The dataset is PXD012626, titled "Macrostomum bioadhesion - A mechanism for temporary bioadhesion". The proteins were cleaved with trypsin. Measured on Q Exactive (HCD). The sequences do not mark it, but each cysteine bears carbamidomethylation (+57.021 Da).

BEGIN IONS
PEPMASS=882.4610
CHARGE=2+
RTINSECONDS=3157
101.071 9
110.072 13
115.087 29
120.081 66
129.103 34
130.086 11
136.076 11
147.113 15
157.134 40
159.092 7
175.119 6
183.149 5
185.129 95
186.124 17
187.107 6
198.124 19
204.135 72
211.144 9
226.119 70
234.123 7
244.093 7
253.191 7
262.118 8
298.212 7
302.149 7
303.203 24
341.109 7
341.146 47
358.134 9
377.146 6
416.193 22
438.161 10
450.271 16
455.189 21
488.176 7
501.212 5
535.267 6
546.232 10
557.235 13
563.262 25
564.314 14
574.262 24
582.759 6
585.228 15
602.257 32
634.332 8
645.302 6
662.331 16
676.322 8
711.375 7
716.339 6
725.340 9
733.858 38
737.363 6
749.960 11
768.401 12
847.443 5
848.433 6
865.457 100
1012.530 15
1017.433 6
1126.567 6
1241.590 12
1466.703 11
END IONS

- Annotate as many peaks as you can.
  y1 +K	147.113
y2 +G	204.135
y3 +V	303.203
y4 +F	450.271
y5 +N	564.314
y6 +F	711.375
y7 +G	768.401
y8 +P	865.457
y9 +F	1012.530
y10 +N	1126.567
y11 +D	1241.590
y13 +PQ	1466.703
y13++	733.858
b2 +IA	185.129
b3 +I	298.212
y1-H2O	129.103
y1-NH3	130.086
y2-H2O	186.124
y2-NH3	187.107
y8-NH3	848.433
y12-H2O++	676.322
y13-NH3++	725.340
a2	157.134
internal IP-CO	183.149
internal PQ-CO	198.124
internal IP	211.144
internal PQ	226.119
internal NF-CO	234.123
internal QD	244.093
internal NF	262.118
internal FPG	302.149
internal PQD	341.146
internal QDN	358.134
internal DNF	377.146
internal NFPG	416.193
internal PQDN	455.189
internal PGFNF	563.262
internal PQDNF	602.257
internal PGFNFV	662.331
immonium Q	101.071
immonium F	120.081

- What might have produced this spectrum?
  IAIPQDNFPGFNFVGK (99%)

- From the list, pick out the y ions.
  y1, y2, y3, y4, y5, y6, y7, y8, y9, y10, y11 and y13.

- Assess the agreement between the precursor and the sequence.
  Since the calculated m/z is 882.4594, the error works out to +1.8 ppm.

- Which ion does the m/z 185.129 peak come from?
  What appears at m/z 185.129 is b2, namely the first 2 residues (IA), charge 1+.

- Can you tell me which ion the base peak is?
  The peak at m/z 865.457 is y8: the last 8 residues (PGFNFVGK), charge 1+.